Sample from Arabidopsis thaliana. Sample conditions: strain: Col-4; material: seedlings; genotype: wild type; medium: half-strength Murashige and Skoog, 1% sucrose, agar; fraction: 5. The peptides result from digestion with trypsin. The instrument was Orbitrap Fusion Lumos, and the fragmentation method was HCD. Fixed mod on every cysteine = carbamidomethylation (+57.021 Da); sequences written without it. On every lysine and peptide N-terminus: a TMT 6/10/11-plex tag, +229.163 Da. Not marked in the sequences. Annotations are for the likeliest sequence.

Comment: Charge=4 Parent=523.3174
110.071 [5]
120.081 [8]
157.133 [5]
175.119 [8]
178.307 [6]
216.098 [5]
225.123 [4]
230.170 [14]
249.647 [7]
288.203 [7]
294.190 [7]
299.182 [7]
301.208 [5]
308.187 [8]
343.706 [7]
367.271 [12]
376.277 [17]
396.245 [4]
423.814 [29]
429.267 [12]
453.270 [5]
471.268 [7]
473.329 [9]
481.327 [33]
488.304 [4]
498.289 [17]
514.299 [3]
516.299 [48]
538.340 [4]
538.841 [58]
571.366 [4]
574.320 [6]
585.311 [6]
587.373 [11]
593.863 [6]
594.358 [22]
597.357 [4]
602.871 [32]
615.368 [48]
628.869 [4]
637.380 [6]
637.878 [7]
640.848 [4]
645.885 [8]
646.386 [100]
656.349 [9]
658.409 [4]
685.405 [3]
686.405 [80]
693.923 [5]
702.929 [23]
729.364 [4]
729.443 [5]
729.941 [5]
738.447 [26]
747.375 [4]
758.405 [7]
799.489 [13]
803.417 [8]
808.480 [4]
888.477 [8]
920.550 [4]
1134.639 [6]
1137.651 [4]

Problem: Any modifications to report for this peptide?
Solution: Nope.

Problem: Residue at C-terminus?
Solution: Lysine, symbol K.

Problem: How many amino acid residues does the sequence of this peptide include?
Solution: 13 residues.

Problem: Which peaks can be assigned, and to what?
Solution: 376.277 y1 +K; 367.271 y2^2+ +K; 423.814 y3^2+ +L; 481.327 y4^2+ +D; 538.841 y5^2+ +D; 602.871 y6^2+ +Q; 646.386 y7^2+ +S; 702.929 y8^2+ +L; 738.447 y9^2+ +A; 597.357 y12^3+ +QSV; 301.208 b1 +A; 429.267 b2 +Q; 516.299 b3 +S; 615.368 b4 +V; 686.405 b5 +A; 799.489 b6 +L; 593.863 y6-H2O^2+; 594.358 y6-NH3^2+; 637.380 y7-H2O^2+; 637.878 y7-NH3^2+; 693.923 y8-H2O^2+; 729.443 y9-H2O^2+; 729.941 y9-NH3^2+; 498.289 b3-H2O; 488.304 a3; 587.373 a4; 658.409 a5; 216.098 QS internal; 230.170 whole tag

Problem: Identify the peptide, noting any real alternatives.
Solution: AQSVALSQDDLKK
How sure: 99%

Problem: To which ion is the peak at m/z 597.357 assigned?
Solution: Assignment for m/z 597.357: y12^3+, i.e. the last 12 residues (QSVALSQDDLKK), charge 3+.

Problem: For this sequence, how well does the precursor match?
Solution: The computed m/z is 523.3161; the error is therefore +2.6 ppm.